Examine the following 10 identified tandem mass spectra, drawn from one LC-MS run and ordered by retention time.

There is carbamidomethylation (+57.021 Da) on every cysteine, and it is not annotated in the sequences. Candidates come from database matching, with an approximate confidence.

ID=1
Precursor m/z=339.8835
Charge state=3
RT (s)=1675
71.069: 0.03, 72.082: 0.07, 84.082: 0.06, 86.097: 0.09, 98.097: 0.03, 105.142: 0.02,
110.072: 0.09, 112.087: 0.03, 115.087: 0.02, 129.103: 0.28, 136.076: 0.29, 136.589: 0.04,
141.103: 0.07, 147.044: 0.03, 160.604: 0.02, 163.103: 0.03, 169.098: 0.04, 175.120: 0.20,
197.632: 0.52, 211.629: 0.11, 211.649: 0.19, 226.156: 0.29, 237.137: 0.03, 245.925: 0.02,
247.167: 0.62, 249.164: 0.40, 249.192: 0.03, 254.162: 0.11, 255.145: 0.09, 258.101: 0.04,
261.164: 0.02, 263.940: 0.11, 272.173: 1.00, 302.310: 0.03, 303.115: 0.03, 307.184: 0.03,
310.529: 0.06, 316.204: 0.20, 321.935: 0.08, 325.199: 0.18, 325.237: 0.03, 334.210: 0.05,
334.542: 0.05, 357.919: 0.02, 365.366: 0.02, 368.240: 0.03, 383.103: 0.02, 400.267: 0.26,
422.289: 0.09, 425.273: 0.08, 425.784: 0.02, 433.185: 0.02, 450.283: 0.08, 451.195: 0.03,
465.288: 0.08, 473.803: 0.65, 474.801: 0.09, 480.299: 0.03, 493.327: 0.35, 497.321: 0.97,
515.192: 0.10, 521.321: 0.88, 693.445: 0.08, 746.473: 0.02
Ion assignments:
- 272.173: y2
- 497.321: y4
- 521.321: b5
- 473.803: y8++
- 249.164: y4++
- 493.327: a5
- 226.156: int PK
- 400.267: y3
- 316.204: y8+++
- 175.120: y1
- 325.199: b3
- 254.162: y2-H2O
- 211.629: b4++
- 255.145: y2-NH3
- 425.273: y7++
- 693.445: y6
- 465.288: y8-NH3++
- 450.283: int PRPV
- 72.082: immonium V
- 141.103: a2
- 84.082: immonium K-NH3
- 334.542: p-NH3+++ isotope
- 334.210: p-NH3+++
- 136.589: y2++
- 169.098: b2
- 112.087: immonium R-NH3
- 163.103: b3++
- 480.299: y4-NH3
- 746.473: b7
- 261.164: b5++
Interpretation: APRPVPKPR
Match confidence: 99%

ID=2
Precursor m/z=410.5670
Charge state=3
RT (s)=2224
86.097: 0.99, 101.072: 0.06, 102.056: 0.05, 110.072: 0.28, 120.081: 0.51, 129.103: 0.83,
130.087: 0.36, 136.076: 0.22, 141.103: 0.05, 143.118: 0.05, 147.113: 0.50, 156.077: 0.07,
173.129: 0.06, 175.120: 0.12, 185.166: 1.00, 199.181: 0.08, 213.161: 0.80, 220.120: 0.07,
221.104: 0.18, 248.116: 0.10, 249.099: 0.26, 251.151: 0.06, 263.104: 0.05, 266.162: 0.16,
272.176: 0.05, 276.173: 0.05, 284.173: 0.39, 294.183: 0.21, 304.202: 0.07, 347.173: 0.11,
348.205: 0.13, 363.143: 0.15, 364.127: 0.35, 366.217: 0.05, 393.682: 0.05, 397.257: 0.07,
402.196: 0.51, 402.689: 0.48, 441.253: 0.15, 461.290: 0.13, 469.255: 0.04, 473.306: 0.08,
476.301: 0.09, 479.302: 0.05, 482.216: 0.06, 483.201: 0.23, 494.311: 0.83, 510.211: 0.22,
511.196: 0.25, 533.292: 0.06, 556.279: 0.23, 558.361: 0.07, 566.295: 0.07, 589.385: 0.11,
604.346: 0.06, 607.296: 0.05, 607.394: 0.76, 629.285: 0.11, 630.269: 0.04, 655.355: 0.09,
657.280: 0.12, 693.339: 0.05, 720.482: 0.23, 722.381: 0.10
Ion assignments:
- 86.097: immonium L/I
- 129.103: y1-H2O
- 120.081: immonium F
- 147.113: y1
- 130.087: y1-NH3
- 110.072: immonium H
- 655.355: y6
- 101.072: immonium Q
- 533.292: b9-H2O++
- 276.173: b2
- 469.255: y4
Interpretation: FKLWSVHGQK
Match confidence: 90%

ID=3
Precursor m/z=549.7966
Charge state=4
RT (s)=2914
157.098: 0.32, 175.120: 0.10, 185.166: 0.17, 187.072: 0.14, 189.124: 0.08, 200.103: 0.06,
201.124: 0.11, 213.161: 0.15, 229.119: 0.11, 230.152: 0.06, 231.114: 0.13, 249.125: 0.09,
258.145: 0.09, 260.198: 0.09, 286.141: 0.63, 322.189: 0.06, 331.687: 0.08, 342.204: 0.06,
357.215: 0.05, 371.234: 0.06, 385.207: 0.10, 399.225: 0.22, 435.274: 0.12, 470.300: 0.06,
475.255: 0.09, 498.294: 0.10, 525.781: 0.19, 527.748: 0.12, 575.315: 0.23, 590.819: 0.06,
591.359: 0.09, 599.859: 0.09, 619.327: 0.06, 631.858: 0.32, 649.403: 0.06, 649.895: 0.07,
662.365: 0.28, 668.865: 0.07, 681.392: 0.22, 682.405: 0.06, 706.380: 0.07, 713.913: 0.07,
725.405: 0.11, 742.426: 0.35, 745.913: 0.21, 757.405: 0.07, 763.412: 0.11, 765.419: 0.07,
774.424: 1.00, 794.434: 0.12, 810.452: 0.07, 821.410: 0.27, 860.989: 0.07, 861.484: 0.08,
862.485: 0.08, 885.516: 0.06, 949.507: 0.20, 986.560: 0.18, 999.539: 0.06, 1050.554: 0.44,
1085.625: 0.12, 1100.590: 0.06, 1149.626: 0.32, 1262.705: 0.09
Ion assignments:
- 662.365: y5
- 763.412: y6
- 725.405: y12++
- 175.120: y1
- 249.125: a2
- 331.687: y5++
- 862.485: y7
- 861.484: y15++ isotope
- 668.865: y11++
- 810.452: y14++
- 860.989: y15++
- 999.539: y8
- 1100.590: y9
- 619.327: y10++
Interpretation: EFAQTGIIVHTHVTPYQVR
Match confidence: 90%

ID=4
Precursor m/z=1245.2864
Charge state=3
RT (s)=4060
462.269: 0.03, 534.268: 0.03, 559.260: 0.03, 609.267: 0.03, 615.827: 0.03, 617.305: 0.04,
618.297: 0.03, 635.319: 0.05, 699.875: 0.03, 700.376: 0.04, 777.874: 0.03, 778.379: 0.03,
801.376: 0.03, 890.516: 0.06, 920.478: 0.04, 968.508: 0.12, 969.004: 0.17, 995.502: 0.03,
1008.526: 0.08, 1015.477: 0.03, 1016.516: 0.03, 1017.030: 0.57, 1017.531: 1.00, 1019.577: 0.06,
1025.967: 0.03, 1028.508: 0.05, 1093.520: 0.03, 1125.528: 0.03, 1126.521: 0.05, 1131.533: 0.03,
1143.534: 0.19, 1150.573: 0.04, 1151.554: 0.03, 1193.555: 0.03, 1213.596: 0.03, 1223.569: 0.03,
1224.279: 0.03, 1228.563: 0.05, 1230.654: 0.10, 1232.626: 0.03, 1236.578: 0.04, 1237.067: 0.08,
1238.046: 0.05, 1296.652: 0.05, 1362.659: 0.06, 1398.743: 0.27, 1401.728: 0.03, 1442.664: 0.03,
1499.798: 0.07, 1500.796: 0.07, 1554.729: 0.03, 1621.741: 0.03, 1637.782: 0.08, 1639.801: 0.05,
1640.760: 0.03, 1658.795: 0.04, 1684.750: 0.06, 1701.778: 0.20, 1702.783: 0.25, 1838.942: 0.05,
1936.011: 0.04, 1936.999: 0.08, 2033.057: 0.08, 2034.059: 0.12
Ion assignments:
- 1017.531: y19++ isotope
- 1017.030: y19++
- 1398.743: y13
- 1702.783: b16 isotope
- 1701.778: b16
- 1143.534: b11
- 969.004: y18++ isotope
- 2034.059: y19 isotope
- 968.508: y18++
- 1230.654: y11
- 1008.526: y19-NH3++
- 1936.999: y18 isotope
- 2033.057: y19
- 1637.782: b16-CH4SO
- 1500.796: y14 isotope
- 1499.798: y14
- 1684.750: b16-NH3
- 890.516: y8
- 1838.942: y17
- 1028.508: b10
- 635.319: int PPPNQT
- 1126.521: b11-NH3
- 1936.011: y18
- 700.376: y13++ isotope
- 699.875: y13++
- 559.260: int PSNLM[Oxidation]
- 462.269: y4
- 778.379: b15++ isotope
- 615.827: y11++
- 1223.569: b12-NH3
- 777.874: b15++
- 801.376: b8
- 534.268: int PPPNQ
- 1554.729: b15
- 1125.528: b11-H2O
Interpretation: GTAAENKENLDPSNLM[Oxidation]PPPNQTPAPDQPFALSTVR
Match confidence: 90%

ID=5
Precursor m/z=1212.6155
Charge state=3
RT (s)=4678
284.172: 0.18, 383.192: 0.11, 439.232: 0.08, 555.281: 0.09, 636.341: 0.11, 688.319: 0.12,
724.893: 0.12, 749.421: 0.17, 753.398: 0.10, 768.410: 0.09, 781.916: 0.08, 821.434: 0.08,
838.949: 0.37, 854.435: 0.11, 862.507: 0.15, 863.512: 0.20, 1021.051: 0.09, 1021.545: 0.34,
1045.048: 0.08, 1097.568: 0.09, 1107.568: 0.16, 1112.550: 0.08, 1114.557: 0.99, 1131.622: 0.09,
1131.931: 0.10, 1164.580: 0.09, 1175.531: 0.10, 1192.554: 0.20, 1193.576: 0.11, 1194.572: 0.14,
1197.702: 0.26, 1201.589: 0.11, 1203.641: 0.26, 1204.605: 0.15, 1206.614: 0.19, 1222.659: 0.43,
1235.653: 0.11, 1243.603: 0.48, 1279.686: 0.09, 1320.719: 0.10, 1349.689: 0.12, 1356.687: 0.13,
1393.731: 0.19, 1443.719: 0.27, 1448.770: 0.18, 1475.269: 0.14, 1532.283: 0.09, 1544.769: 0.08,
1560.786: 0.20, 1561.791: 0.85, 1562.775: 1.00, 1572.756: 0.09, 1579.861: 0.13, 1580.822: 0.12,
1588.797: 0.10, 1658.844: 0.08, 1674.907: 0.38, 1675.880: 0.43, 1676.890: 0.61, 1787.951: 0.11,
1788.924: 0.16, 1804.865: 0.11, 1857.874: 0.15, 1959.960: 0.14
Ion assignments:
- 1676.890: y16
- 1222.659: y23++
- 838.949: y16++
- 1192.554: b10
- 1206.614: p-H2O+++
- 284.172: y2
- 1204.605: b22-NH3++
- 1959.960: b17
- 1579.861: y15
- 688.319: b6
- 1804.865: b16-H2O
- 1175.531: b10-NH3
- 1588.797: b14
- 555.281: b5-H2O
- 1532.283: y28++
- 1112.550: y10
- 439.232: int NNIP
- 781.916: y15-NH3++
Interpretation: EDSKLDYNNIPTVVFSHPPIGTVGLTEDEAIHK
Match confidence: 90%

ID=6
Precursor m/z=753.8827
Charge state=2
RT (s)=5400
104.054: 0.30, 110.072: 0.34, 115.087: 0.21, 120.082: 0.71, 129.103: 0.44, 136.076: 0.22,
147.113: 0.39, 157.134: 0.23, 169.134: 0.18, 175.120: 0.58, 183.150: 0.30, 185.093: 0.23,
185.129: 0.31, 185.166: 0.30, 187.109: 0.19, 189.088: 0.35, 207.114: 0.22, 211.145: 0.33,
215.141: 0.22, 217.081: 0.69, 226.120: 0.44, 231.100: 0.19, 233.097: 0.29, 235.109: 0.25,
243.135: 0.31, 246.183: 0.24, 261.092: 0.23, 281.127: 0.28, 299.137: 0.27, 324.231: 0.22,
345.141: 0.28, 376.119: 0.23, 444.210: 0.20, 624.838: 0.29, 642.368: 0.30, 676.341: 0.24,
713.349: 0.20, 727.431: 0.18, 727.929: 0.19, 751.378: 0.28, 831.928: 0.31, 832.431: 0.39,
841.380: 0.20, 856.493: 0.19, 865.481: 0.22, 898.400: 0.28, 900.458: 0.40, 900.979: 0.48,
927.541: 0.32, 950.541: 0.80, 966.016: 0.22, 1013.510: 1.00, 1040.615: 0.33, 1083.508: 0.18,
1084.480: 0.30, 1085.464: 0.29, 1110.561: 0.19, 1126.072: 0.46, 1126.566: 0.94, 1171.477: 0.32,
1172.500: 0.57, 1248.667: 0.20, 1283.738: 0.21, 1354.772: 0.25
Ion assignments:
- 950.541: y8
- 120.082: immonium F
- 129.103: y1-H2O
- 147.113: y1
- 624.838: y11++
- 1248.667: y11
- 231.100: a2
Interpretation: EEPSNPFLAFVEK
Match confidence: 90%

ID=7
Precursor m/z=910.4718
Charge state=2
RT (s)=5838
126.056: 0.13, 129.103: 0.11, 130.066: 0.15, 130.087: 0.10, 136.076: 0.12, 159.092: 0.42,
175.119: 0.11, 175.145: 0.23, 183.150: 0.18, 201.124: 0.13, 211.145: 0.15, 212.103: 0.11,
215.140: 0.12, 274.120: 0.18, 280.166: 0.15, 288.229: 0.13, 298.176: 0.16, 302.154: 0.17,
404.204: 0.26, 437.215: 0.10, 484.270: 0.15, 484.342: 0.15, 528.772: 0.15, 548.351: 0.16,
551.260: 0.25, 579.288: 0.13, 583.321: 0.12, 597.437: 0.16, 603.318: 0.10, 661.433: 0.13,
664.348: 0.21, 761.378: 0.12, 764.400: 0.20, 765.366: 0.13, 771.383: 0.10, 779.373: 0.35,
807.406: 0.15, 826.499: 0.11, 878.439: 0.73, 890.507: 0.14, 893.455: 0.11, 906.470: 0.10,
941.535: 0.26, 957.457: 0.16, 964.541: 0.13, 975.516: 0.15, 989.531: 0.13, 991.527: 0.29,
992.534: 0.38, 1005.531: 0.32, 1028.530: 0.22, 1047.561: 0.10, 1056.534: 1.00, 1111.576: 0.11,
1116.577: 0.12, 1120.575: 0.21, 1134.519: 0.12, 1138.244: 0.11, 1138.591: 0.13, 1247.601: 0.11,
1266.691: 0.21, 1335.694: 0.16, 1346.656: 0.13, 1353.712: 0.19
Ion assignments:
- 1056.534: b8
- 159.092: immonium W
- 992.534: b8-CH4SO
- 1266.691: b10
- 764.400: y6
- 1353.712: b11
- 1335.694: b11-H2O
- 298.176: int PIS
- 957.457: b7
- 528.772: b8++
- 280.166: int PIS-H2O
- 136.076: immonium Y
- 761.378: b12-H2O++
- 771.383: b6
Interpretation: LRM[Oxidation]EPQWVPISWVY
Match confidence: 90%

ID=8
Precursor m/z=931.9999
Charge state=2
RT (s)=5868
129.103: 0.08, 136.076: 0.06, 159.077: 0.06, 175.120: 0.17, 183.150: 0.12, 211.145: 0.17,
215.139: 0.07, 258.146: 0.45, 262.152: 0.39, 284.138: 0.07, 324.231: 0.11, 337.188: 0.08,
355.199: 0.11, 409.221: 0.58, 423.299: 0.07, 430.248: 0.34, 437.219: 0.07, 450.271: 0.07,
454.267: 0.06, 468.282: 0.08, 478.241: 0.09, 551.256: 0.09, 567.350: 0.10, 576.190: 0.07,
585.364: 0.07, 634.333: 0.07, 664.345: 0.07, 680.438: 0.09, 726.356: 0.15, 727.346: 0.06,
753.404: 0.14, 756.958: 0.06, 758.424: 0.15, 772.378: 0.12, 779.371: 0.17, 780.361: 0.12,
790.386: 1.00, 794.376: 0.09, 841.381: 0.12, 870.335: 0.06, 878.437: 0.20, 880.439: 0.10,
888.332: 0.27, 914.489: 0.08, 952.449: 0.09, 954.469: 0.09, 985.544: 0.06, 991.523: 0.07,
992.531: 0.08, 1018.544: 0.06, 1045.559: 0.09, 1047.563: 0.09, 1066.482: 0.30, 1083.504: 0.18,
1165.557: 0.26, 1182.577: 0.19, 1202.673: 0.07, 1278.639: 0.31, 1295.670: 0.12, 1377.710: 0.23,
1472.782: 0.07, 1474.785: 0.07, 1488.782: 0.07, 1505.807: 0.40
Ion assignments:
- 430.248: y3
- 1278.639: y11
- 1066.482: y9
- 1165.557: y10
- 1377.710: y12
- 355.199: b4-H2O
- 567.350: b6-H2O
- 680.438: b7-H2O
- 952.449: y8
- 794.376: y6
- 468.282: b5-H2O
- 129.103: y1-H2O
- 634.333: y5
- 585.364: b6
- 1472.782: y13-H2O
Interpretation: GLTTLVLVNSACGFPWK
Match confidence: 99%

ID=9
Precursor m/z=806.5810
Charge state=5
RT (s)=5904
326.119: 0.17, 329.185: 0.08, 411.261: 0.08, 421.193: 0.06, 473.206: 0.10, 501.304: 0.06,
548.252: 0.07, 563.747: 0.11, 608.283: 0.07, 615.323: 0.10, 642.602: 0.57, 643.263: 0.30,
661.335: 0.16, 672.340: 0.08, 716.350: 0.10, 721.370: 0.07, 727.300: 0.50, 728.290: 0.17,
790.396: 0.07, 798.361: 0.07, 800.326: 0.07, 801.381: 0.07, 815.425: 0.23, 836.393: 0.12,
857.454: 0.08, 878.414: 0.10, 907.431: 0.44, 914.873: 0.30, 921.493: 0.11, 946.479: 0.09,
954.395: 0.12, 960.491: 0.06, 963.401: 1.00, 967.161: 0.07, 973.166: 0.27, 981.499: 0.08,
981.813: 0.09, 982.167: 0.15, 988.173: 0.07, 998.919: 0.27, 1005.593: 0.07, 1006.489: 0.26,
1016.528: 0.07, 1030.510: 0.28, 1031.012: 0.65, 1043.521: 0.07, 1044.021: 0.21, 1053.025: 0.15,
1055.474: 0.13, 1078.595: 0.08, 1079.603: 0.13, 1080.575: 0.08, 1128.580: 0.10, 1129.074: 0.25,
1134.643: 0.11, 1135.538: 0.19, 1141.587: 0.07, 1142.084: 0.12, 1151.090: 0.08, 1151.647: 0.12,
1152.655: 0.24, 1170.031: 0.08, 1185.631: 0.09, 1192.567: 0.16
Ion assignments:
- 963.401: y15++
- 642.602: y15+++
- 727.300: y11++
- 907.431: b8
- 914.873: y14++
- 998.919: y16++
- 1006.489: b9
- 1044.021: b20-NH3++
- 1135.538: b10
- 1192.567: b11
- 1055.474: y17++
- 836.393: b7
- 954.395: y15-H2O++
- 563.747: y8++
- 473.206: int PPYD
- 716.350: b14++
- 721.370: b6
- 608.283: b5
- 960.491: b18++
Interpretation: DNLHQIDAVEGPAAFLDILAPPYDPDDGRDCHYYR
Match confidence: 90%

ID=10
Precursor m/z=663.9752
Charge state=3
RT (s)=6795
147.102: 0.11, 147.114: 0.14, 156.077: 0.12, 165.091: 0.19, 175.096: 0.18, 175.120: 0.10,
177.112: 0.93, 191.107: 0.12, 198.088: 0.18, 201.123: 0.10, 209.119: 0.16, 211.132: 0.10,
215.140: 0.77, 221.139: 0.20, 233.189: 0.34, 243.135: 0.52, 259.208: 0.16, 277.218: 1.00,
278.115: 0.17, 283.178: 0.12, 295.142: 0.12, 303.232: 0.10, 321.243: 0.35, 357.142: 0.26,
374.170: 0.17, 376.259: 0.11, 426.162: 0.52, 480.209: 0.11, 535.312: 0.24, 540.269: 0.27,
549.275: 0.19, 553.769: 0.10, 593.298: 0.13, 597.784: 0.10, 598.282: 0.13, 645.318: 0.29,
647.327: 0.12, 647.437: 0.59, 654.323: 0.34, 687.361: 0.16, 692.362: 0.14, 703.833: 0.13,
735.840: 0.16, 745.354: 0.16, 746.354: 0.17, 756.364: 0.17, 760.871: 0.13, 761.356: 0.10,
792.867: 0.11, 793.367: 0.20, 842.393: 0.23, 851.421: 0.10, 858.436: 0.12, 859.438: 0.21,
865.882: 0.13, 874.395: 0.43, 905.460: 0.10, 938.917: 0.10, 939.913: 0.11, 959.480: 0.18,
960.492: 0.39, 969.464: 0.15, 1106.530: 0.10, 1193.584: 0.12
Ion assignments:
- 215.140: a2
- 243.135: b2
- 874.395: y14++
- 842.393: y14-CH4SO++
- 793.367: y13++ isotope
- 756.364: y6
- 735.840: y12++
- 969.464: y8
- 692.362: y6-CH4SO
- 147.114: y1
- 593.298: y5
- 865.882: y14-NH3++
- 1193.584: y10
- 792.867: y13++
- 480.209: y4
- 938.917: y15++
- 1106.530: y9
- 553.769: y9++
Interpretation: LEYNYNSHNVYIM[Oxidation]ADK
Match confidence: 99%

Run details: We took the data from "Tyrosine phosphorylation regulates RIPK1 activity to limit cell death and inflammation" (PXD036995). The biological source of the sample is Homo sapiens. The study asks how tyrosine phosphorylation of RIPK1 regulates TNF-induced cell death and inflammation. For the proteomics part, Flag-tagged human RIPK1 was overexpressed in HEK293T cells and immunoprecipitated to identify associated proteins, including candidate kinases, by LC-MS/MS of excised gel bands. Sample details: strain: HEK293T; material: cells; genotype: overexpression of Flag-tagged human RIPK1; treatment: anti-Flag pull-down of Flag-RIPK1; extract: anti-Flag immunoprecipitate, in-gel tryptic digest. Peptides were generated by digestion with trypsin. Mass spectrometer Orbitrap Fusion, fragmentation HCD.